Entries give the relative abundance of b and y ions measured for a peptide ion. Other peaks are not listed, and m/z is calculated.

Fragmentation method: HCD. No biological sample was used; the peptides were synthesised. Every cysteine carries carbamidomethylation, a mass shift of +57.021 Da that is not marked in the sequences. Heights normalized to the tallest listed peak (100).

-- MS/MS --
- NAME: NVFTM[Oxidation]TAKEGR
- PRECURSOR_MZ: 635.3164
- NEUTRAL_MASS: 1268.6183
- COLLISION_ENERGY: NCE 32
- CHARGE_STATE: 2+
mz	norm. int. (%)	Ion
175.119	9	y(1)
214.119	74	b(2)
232.140	30	y(2)
361.183	44	y(3)
361.187	44	b(3)
404.703	12	y(7)++
455.227	25	y(8)++
455.229	25	b(8)++
462.235	11	b(4)
489.278	14	y(4)
519.750	20	b(9)++
528.761	100	y(9)++
560.315	24	y(5)
578.295	13	y(10)++
609.270	2	b(5)
661.363	41	y(6)
808.398	29	y(7)
909.446	62	y(8)
909.450	62	b(8)
1038.492	11	b(9)
1056.514	76	y(9)

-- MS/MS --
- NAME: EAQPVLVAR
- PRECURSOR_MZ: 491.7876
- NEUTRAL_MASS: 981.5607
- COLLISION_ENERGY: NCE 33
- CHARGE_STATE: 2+
mz	norm. int. (%)	Ion
175.119	7	y(1)
201.087	2	b(2)
246.156	7	y(2)
327.719	10	y(6)++
329.146	4	b(3)
345.224	9	y(3)
458.309	18	y(4)
557.377	9	y(5)
654.430	100	y(6)
782.488	6	y(7)

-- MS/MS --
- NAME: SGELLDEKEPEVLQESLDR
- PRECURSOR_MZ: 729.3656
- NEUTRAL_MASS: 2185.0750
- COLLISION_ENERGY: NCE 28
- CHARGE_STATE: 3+
mz	norm. int. (%)	Ion
145.061	17	b(2)
175.119	20	y(1)
274.103	67	b(3)
290.146	5	y(2)
374.185	5	y(6)++
387.187	41	b(4)
403.230	10	y(3)
430.727	13	y(7)++
490.262	43	y(4)
500.271	20	b(5)
593.309	16	y(10)++
614.291	21	b(11)++
615.298	20	b(6)
619.305	72	y(5)
720.367	34	b(13)++
721.878	20	y(12)++
744.341	9	b(7)
747.363	100	y(6)
784.396	9	b(14)++
786.399	32	y(13)++
843.913	52	y(14)++
848.917	9	b(15)++
860.447	64	y(7)
892.433	7	b(16)++
900.455	47	y(15)++
956.997	21	y(16)++
959.516	20	y(8)
1001.479	37	b(9)
1021.518	9	y(17)++
1185.611	34	y(10)
1227.574	26	b(11)
1314.654	7	y(11)
1326.642	30	b(12)

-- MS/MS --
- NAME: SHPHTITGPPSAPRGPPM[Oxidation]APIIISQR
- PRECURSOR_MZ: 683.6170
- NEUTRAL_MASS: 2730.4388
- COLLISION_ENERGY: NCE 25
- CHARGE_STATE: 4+
mz	norm. int. (%)	Ion
175.119	2	y(1)
225.098	41	b(2)
252.150	1	y(4)++
280.632	5	b(5)++
303.178	2	y(2)
308.692	4	y(5)++
322.151	1	b(3)
337.174	9	b(6)++
365.235	1	y(6)++
387.698	12	b(7)++
390.210	20	y(3)
413.761	100	y(7)++
416.209	38	b(8)++
449.279	10	y(8)++
459.210	5	b(4)
464.735	59	b(9)++
498.592	3	b(15)+++
503.294	37	y(4)
513.262	8	b(10)++
516.961	1	y(14)+++
530.943	8	b(16)+++
556.778	9	b(11)++
560.258	9	b(5)
563.294	3	b(17)+++
592.296	11	b(12)++
602.001	8	y(17)+++
612.305	46	b(18)+++
616.378	54	y(5)
619.850	1	y(11)++
634.352	94	y(18)+++
635.984	31	b(19)+++
653.359	8	y(19)+++
668.335	5	b(20)+++
673.342	11	b(6)
687.042	4	y(20)+++
706.030	4	b(21)+++
718.873	1	b(14)++
724.737	1	y(21)+++
729.462	13	y(6)
743.725	1	b(22)+++
747.384	4	b(15)++
774.389	9	b(7)
774.938	26	y(14)++
795.910	1	b(16)++
804.106	1	y(23)+++
810.456	7	y(15)++
826.515	44	y(7)
831.411	34	b(8)
836.457	14	y(24)+++
844.437	1	b(17)++
853.972	14	y(16)++
897.552	8	y(8)
902.499	96	y(17)++
917.954	13	b(18)++
928.464	1	b(9)
951.025	12	y(18)++
953.473	46	b(19)++
979.536	10	y(19)++
1030.059	10	y(20)++
1044.587	1	y(9)
1058.542	6	b(21)++
1115.083	2	b(22)++
1137.125	1	y(22)++
1183.585	1	b(12)

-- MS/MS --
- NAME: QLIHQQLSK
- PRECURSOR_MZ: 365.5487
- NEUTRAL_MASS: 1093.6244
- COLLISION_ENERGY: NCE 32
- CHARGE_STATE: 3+
mz	norm. int. (%)	Ion
147.113	67	y(1)
174.118	1	y(3)++
234.145	98	y(2)
238.147	3	y(4)++
242.150	6	b(2)
302.177	13	y(5)++
347.229	30	y(3)
355.234	1	b(3)
370.706	100	y(6)++
427.248	12	y(7)++
474.767	1	b(8)++
483.790	1	y(8)++
492.293	13	b(4)
603.346	43	y(5)
620.352	21	b(5)
740.405	12	y(6)
853.489	1	y(7)

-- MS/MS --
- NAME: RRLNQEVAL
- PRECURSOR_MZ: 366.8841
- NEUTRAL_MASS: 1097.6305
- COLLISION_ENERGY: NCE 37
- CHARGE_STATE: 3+
mz	norm. int. (%)	Ion
132.102	43	y(1)
157.108	3	b(2)++
203.139	7	y(2)
213.650	2	b(3)++
270.672	17	b(4)++
313.210	2	b(2)
334.701	31	b(5)++
399.222	100	b(6)++
426.294	1	b(3)
448.757	6	b(7)++
540.336	9	b(4)
668.395	6	b(5)
797.438	8	b(6)
896.506	1	b(7)

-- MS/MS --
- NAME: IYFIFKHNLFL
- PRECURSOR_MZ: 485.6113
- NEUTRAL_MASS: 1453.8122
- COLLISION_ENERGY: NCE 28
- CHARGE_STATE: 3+
mz	norm. int. (%)	Ion
132.102	54	y(1)
277.155	72	b(2)
279.170	100	y(2)
424.223	36	b(3)
459.763	23	y(7)++
475.268	3	b(7)++
516.305	43	y(8)++
532.290	58	b(8)++
537.307	4	b(4)
588.832	10	b(9)++
589.840	87	y(9)++
643.356	21	y(5)
662.366	4	b(10)++
671.371	67	y(10)++
771.451	23	y(6)
918.520	73	y(7)
1031.604	34	y(8)
1063.572	25	b(8)
1178.672	4	y(9)

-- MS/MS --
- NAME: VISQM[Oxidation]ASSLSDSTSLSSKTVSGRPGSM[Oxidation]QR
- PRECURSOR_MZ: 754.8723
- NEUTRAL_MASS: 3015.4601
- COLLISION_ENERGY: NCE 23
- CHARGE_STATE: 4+
mz	norm. int. (%)	Ion
213.160	45	b(2)
300.192	6	b(3)
428.250	6	b(4)
565.293	3	y(16)+++
575.286	9	b(5)
596.299	5	y(11)++
627.986	6	y(18)+++
646.323	7	b(6)
666.329	4	y(19)+++
691.319	2	y(6)
695.339	20	y(20)+++
703.862	3	y(13)++
733.034	11	y(21)+++
733.355	19	b(7)
747.378	11	y(14)++
762.045	18	y(22)+++
791.055	43	y(23)+++
803.920	3	y(15)++
814.734	46	y(24)+++
847.420	6	y(7)
847.436	6	y(16)++
863.746	44	y(25)+++
906.432	8	y(26)+++
935.443	100	y(27)+++
941.476	3	y(18)++
998.989	3	y(19)++
1042.505	9	y(20)++
1099.047	2	y(21)++
1142.563	3	y(22)++
1186.080	3	y(23)++

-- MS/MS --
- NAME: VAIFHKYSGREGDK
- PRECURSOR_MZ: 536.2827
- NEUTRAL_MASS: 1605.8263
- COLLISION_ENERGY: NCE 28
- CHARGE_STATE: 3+
mz	norm. int. (%)	Ion
147.113	17	y(1)
171.113	46	b(2)
262.140	1	y(2)
284.197	14	b(3)
319.161	2	y(3)
348.713	1	b(6)++
374.683	2	y(7)++
430.245	2	b(7)++
431.265	2	b(4)
448.204	1	y(4)
456.215	9	y(8)++
520.262	20	y(9)++
568.324	3	b(5)
588.791	52	y(10)++
661.326	3	y(6)
662.326	85	y(11)++
696.419	5	b(6)
718.868	100	y(12)++
730.868	21	b(13)++
748.358	7	y(7)
754.386	85	y(13)++
911.422	13	y(8)
1039.517	8	y(9)
1176.576	1	y(10)